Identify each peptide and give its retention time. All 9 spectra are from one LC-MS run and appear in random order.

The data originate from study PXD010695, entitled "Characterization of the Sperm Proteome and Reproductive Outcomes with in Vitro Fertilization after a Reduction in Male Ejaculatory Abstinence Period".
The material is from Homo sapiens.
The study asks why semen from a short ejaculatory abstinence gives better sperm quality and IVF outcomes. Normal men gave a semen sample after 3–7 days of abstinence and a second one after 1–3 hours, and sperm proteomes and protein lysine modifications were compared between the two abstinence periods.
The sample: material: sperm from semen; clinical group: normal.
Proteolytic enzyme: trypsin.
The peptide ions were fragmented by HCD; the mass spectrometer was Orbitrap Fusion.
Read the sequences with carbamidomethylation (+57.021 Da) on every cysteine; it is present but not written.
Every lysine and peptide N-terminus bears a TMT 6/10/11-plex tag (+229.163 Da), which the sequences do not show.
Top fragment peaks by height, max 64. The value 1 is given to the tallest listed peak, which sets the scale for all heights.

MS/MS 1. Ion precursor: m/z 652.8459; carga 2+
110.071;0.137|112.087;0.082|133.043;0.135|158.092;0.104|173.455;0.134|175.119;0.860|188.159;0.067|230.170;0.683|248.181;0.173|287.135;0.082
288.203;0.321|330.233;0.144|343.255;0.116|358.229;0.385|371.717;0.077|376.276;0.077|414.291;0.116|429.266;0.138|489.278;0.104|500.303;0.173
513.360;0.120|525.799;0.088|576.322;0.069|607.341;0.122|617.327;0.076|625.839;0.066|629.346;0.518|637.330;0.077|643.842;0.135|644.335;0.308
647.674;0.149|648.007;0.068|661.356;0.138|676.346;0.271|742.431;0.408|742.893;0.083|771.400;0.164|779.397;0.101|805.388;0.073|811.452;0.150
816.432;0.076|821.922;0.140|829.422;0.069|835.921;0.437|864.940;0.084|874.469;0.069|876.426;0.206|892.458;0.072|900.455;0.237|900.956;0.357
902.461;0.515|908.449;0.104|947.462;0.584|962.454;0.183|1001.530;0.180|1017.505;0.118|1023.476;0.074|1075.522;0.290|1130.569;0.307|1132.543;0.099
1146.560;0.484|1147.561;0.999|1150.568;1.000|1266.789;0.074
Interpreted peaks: 175.119 [y1 +R], 676.346 [y5], 805.388 [y6 +E], 876.426 [y7 +A], 947.462 [y8 +A], 358.229 [b1 +Q], 429.266 [b2 +A], 500.303 [b3 +A], 629.346 [b4 +E], 742.431 [b5 +L], 902.461 [b6 +C], 1001.530 [b7 +V], 1130.569 [b8 +E], 158.092 [y1-NH3], 287.135 [y2-NH3], 330.233 [a1], 874.469 [a6], 643.842 [parent-H2O++], 644.335 [parent-NH3++], 112.087 [R-NH3 immonium], 133.043 [C(cam) immonium], 230.170 [tag ion]
Top candidate: QAAELCVER
Posterior probability: 0.99
Not ruled out: none
Likely interfering peptide: LAGESESNLR/2 at m/z 652.85, with 288.203 [y2], 414.291 [b2], 489.278 [y4], 816.432 [b6], 962.454 [y9], 1017.505 [b8]
Recorded at 16.7 min

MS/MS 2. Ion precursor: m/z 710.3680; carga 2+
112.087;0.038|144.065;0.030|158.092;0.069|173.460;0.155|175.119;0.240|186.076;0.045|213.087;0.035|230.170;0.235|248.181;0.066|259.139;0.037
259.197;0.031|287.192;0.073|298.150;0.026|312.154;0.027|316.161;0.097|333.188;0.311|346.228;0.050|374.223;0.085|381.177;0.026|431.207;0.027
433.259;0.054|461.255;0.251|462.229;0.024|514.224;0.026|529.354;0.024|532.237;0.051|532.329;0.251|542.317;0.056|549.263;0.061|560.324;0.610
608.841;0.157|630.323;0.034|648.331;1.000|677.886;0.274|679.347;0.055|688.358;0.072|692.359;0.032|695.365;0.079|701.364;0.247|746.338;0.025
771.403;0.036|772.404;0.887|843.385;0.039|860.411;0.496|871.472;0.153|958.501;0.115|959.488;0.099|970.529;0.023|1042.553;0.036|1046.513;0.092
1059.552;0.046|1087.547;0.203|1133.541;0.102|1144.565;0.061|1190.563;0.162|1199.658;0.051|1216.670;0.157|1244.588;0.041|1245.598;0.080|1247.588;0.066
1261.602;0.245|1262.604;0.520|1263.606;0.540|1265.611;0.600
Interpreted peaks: 175.119 [y1 +R], 333.188 [y3 +GT], 462.229 [y4 +E], 549.263 [y5 +S], 648.331 [y6 +V], 860.411 [y8 +PD], 1046.513 [y10 +SV], 1133.541 [y11 +S], 287.192 [b1 +G], 374.223 [b2 +S], 461.255 [b3 +S], 560.324 [b4 +V], 772.404 [b6 +PD], 871.472 [b7 +V], 958.501 [b8 +S], 1087.547 [b9 +E], 1144.565 [b10 +G], 158.092 [y1-NH3], 259.139 [y2-NH3], 316.161 [y3-NH3], 532.237 [y5-NH3], 630.323 [y6-H2O], 746.338 [y7-NH3], 843.385 [y8-NH3], 542.317 [b4-H2O], 259.197 [a1], 346.228 [a2], 433.259 [a3], 532.329 [a4], 1059.552 [a9], 701.364 [parent-H2O++], 213.087 [internal PD], 312.154 [internal VPD], 112.087 [R-NH3 immonium], 230.170 [tag ion]
Top candidate: GSSVPDVSEGTR
Posterior probability: 0.99
Not ruled out: none
Recorded at 14.6 min

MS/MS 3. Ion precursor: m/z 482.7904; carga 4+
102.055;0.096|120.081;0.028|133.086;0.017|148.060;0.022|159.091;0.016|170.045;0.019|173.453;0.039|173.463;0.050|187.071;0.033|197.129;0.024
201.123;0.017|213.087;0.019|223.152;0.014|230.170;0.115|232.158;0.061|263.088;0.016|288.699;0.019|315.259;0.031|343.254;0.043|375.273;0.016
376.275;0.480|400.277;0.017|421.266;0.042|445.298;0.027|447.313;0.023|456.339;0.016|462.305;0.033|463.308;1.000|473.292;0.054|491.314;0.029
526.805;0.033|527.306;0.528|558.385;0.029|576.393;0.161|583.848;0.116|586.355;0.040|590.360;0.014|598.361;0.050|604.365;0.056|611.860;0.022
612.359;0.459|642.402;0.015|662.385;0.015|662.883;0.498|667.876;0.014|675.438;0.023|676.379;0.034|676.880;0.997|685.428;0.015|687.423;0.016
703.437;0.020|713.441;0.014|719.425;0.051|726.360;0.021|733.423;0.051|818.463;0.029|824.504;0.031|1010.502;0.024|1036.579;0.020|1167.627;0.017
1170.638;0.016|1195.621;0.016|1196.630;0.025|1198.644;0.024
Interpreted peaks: 376.275 [y1 +K], 463.308 [y2 +S], 232.158 [y2++], 576.393 [y3 +L], 288.699 [y3++], 343.254 [b1 +L], 400.277 [b2 +G], 586.355 [b3 +W], 685.428 [b4 +V], 421.266 [b5++ +R], 527.306 [b7++ +PD], 583.848 [b8++ +L], 612.359 [b9++ +G], 676.880 [b10++ +E], 733.423 [b11++ +L], 445.298 [y2-H2O], 223.152 [y2-H2O++], 558.385 [y3-H2O], 687.423 [y4-H2O], 824.504 [b5-NH3], 1036.579 [b7-NH3], 667.876 [b10-H2O++], 315.259 [a1], 187.071 [internal GE], 201.123 [internal LS], 213.087 [internal PD], 102.055 [E immonium], 159.091 [W immonium], 230.170 [tag ion]
Top candidate: LGWVRPDLGELSK
Posterior probability: 0.99
Not ruled out: none
Recorded at 29.5 min

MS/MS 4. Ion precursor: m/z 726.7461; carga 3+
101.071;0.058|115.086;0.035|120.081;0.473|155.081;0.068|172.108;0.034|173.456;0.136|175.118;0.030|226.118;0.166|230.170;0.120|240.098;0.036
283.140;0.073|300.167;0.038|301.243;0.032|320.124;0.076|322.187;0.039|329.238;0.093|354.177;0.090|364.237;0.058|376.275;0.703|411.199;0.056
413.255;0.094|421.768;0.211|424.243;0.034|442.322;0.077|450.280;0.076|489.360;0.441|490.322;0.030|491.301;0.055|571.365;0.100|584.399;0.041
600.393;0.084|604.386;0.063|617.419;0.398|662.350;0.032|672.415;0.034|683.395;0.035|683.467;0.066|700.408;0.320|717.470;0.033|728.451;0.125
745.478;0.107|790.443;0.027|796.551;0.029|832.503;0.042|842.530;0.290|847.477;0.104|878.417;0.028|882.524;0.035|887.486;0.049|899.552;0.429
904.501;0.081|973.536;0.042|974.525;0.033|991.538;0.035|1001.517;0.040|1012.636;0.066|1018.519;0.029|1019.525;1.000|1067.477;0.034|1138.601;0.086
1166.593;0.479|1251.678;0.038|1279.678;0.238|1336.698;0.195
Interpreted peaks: 376.275 [y1 +K], 489.360 [y2 +I], 617.419 [y3 +Q], 745.478 [y4 +Q], 842.530 [y5 +P], 421.768 [y5++], 899.552 [y6 +G], 450.280 [y6++], 1012.636 [y7 +L], 329.238 [b1 +V], 442.322 [b2 +I], 571.365 [b3 +E], 700.408 [b4 +E], 847.477 [b5 +F], 904.501 [b6 +G], 1019.525 [b7 +D], 1166.593 [b8 +F], 1279.678 [b9 +L], 1336.698 [b10 +G], 600.393 [y3-NH3], 728.451 [y4-NH3], 413.255 [y5-NH3++], 882.524 [y6-NH3], 1001.517 [b7-H2O], 301.243 [a1], 672.415 [a4], 1138.601 [a8], 1251.678 [a9], 155.081 [internal GP], 226.118 [internal PQ], 283.140 [internal GPQ], 320.124 [internal FGD], 354.177 [internal PQQ], 411.199 [internal GPQQ], 101.071 [Q immonium], 120.081 [F immonium], 230.170 [tag ion]
Top candidate: VIEEFGDFLGPQQIK
Posterior probability: 0.99
Not ruled out: none
Recorded at 34.4 min

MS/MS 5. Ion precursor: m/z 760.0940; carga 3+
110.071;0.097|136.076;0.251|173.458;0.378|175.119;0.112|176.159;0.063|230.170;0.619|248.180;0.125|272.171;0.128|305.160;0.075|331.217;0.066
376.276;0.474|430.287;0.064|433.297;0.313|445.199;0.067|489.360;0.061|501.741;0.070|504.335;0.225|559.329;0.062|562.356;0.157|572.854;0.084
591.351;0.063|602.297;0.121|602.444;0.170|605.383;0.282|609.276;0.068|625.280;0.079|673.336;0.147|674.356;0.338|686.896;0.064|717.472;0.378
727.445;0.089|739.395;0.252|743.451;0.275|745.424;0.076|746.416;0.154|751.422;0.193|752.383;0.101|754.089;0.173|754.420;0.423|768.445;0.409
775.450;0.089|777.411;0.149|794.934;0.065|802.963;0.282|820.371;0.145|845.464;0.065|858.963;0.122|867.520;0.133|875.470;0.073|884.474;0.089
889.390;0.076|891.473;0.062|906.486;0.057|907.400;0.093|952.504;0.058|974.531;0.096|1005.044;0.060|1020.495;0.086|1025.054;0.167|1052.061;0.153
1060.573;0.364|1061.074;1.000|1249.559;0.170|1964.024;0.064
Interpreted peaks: 376.276 [y1 +K], 562.356 [y2 +W], 906.486 [y5 +ESQ], 746.416 [y8++ +KNN], 802.963 [y9++ +L], 974.531 [y12++ +VED], 331.217 [b1 +T], 430.287 [b2 +V], 559.329 [b3 +E], 674.356 [b4 +D], 572.854 [b6++ +LK], 686.896 [b8++ +NN], 751.422 [b9++ +E], 794.934 [b10++ +S], 858.963 [b11++ +Q], 754.089 [parent-H2O+++], 754.420 [parent-NH3+++], 230.170 [tag ion]
Top candidate: TVEDLKNNESQWK
Posterior probability: 0.99
Not ruled out: none
Likely interfering peptide: GEADAM(ox)SLDGGYVYTAGK/3 at m/z 760.38, with 433.297 [y2], 504.335 [y3], 602.297 [b4], 605.383 [y4], 673.336 [b5], 768.445 [y5], 820.371 [b6], 867.520 [y6], 907.400 [b7], 1249.559 [b11]
Recorded at 23.3 min

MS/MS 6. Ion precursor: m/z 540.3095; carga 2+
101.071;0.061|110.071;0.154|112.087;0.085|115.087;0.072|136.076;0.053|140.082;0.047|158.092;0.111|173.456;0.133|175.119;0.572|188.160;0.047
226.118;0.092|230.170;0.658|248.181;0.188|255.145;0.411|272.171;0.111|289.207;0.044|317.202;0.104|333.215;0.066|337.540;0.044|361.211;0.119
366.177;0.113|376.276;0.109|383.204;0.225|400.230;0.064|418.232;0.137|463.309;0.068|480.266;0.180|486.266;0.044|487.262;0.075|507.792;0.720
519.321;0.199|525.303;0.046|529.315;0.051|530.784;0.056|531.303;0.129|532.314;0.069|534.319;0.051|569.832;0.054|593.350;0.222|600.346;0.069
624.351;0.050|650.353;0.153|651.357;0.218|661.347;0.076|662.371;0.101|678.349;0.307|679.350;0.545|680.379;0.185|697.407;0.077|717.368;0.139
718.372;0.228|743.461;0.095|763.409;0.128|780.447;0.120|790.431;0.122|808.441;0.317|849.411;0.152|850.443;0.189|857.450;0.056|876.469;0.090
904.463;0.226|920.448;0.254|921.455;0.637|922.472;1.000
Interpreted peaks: 175.119 [y1 +R], 272.171 [y2 +P], 400.230 [y3 +Q], 487.262 [y4 +S], 600.346 [y5 +L], 763.409 [y6 +Y], 317.202 [b1 +S], 480.266 [b2 +Y], 593.350 [b3 +L], 680.379 [b4 +S], 808.441 [b5 +Q], 158.092 [y1-NH3], 255.145 [y2-NH3], 383.204 [y3-NH3], 662.371 [b4-H2O], 790.431 [b5-H2O], 289.207 [a1], 780.447 [a5], 531.303 [parent-H2O++], 101.071 [Q immonium], 112.087 [R-NH3 immonium], 136.076 [Y immonium], 230.170 [tag ion]
Top candidate: SYLSQPR
Posterior probability: 0.90
Not ruled out: none
Recorded at 15.8 min

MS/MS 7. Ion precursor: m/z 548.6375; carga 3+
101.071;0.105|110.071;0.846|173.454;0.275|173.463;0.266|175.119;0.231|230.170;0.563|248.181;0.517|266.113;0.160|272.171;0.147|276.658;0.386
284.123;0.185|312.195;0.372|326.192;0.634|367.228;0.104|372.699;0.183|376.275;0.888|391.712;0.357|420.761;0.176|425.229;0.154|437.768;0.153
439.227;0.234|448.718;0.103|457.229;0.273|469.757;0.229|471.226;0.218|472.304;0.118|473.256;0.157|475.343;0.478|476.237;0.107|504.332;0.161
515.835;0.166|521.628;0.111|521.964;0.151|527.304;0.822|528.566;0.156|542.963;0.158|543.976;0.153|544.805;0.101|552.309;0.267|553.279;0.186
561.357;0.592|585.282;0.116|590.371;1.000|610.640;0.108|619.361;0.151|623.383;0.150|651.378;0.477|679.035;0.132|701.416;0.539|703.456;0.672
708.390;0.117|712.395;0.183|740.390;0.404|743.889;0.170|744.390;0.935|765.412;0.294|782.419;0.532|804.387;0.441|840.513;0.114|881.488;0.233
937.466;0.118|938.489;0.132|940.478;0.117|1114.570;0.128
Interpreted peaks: 376.275 [y1 +K], 475.343 [y2 +V], 590.371 [y3 +D], 703.456 [y4 +L], 840.513 [y5 +H], 420.761 [y5++], 804.387 [b5], 471.226 [b6++ +H], 585.282 [b8++ +LD], 740.390 [b5-CH4SO], 527.304 [parent-CH4SO+++], 542.963 [parent-NH3+++], 101.071 [Q immonium], 110.071 [H immonium], 230.170 [tag ion]
Top candidate: QNM(ox)GQHLDVK
Posterior probability: 0.99
Not ruled out: none
Recorded at 13.4 min

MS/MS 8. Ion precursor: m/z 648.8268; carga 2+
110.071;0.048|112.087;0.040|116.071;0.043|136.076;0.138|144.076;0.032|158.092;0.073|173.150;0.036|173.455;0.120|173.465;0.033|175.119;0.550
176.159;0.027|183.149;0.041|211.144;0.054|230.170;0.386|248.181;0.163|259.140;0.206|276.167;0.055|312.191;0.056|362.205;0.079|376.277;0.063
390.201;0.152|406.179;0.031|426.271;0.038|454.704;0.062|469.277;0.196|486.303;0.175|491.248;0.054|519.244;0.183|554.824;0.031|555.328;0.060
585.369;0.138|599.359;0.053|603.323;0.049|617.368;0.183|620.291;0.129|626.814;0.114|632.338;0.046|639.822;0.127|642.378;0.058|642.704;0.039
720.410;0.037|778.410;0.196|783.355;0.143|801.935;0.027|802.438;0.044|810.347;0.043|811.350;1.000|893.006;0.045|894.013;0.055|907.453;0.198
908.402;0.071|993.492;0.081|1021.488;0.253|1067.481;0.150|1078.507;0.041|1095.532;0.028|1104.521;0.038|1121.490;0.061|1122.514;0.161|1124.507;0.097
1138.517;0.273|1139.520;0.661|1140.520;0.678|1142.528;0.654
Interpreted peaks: 175.119 [y1 +R], 276.167 [y2 +T], 486.303 [y4 +PL], 778.410 [y6 +EY], 907.453 [y7 +E], 390.201 [b1 +C], 519.244 [b2 +E], 811.350 [b4 +EY], 908.402 [b5 +P], 1021.488 [b6 +L], 158.092 [y1-NH3], 259.140 [y2-NH3], 469.277 [y4-NH3], 632.338 [y5-NH3], 1104.521 [b7-H2O], 362.205 [a1], 491.248 [a2], 620.291 [a3], 783.355 [a4], 993.492 [a6], 639.822 [parent-H2O++], 183.149 [internal PL-CO], 211.144 [internal PL], 312.191 [internal PLT], 112.087 [R-NH3 immonium], 136.076 [Y immonium], 230.170 [tag ion]
Top candidate: CEEYPLTR
Posterior probability: 0.99
Not ruled out: none
Recorded at 17.8 min

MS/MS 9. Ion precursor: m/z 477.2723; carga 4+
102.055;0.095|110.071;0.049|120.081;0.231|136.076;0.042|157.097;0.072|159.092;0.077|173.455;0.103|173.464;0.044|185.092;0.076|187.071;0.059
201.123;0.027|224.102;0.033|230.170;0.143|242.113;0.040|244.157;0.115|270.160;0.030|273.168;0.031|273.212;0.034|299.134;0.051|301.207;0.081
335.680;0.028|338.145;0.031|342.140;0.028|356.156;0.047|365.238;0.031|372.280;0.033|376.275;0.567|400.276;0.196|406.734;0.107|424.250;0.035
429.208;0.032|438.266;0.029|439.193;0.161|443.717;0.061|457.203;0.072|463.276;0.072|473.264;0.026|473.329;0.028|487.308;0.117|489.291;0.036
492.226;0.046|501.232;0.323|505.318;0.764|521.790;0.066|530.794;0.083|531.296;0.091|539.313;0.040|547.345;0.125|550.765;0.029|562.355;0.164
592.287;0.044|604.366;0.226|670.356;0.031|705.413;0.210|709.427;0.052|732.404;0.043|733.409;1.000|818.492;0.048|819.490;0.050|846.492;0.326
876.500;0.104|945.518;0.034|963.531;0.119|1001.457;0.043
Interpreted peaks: 376.275 [y1 +K], 505.318 [y2 +E], 876.500 [y7], 963.531 [y8 +S], 530.794 [y9++ +P], 301.207 [b1 +A], 400.276 [b2 +V], 547.345 [b3 +F], 604.366 [b4 +G], 733.409 [b5 +E], 846.492 [b6 +L], 487.308 [y2-H2O], 244.157 [y2-H2O++], 945.518 [y8-H2O], 473.264 [y8-H2O++], 521.790 [y9-H2O++], 273.212 [a1], 372.280 [a2], 705.413 [a5], 818.492 [a6], 157.097 [internal PS-CO], 185.092 [internal PS], 187.071 [internal GE], 201.123 [internal TV], 224.102 [internal PSG-H2O], 242.113 [internal PSG], 299.134 [internal PSGG], 356.156 [internal PSGGG], 457.203 [internal PSGGGT], 102.055 [E immonium], 120.081 [F immonium], 230.170 [tag ion], 531.296 [y9++ 13C], 819.490 [a6 13C]
Top candidate: AVFGELPSGGGTVEK
Posterior probability: 0.99
Not ruled out: none
Likely interfering peptide: AHTMTDDVTFWK/4 at m/z 478.25, with 438.266 [b2], 539.313 [b3], 562.355 [y2], 670.356 [b4], 709.427 [y3], 1001.457 [b7]
Recorded at 26.0 min